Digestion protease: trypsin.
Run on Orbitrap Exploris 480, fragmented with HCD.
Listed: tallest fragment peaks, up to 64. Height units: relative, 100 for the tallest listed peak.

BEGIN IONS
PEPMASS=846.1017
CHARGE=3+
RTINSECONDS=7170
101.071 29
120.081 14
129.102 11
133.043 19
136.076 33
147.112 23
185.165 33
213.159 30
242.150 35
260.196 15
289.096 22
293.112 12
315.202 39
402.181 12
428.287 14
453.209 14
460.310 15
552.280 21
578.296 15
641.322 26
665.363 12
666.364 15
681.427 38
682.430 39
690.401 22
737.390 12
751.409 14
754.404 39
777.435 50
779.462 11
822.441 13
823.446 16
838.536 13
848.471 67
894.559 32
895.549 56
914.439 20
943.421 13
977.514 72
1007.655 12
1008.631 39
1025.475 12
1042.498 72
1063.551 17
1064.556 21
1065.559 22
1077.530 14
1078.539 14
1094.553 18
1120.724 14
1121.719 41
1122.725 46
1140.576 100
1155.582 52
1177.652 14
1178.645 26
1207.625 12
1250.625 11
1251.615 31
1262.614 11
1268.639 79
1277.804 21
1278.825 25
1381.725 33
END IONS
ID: VIAQNDIC[+57.0215]QIIQYEASTETVLK
Confidence: 0.99
Modifications: carbamidomethylation on C8 | Chemical formula: C110H182N28O38S | Calculated monoisotopic mass: 2535.2891 Da | Error: -2.3 ppm | Intensity explained: 56% | Bond coverage: 15 of 21 | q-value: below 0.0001 | Residues whose order the peaks leave open: V1-I2, A3-D6, T17-E18, T19-V20
Identified fragments: y10 at 1140.576, y11 at 1268.639, b9 at 1042.498, y9 at 977.514, y8 at 848.471, b10 at 1155.582, y7 at 777.435, b7 at 754.404, internal-QI at 242.150, immonium Y at 136.076, y12 at 1381.725, a2 at 185.165, y11-NH3 at 1251.615, b2 at 213.159, immonium Q at 101.071, b6 at 641.322, y1 at 147.112, internal-C[+57.0215]Q at 289.096, y6 at 690.401, b8 at 914.439, immonium C(cam) at 133.043, y4 at 460.310, y2 at 260.196, b9-NH3 at 1025.475, internal-YE at 293.112, internal-IC[+57.0215]Q at 402.181, y11-H2O at 1250.625, y1-H2O at 129.102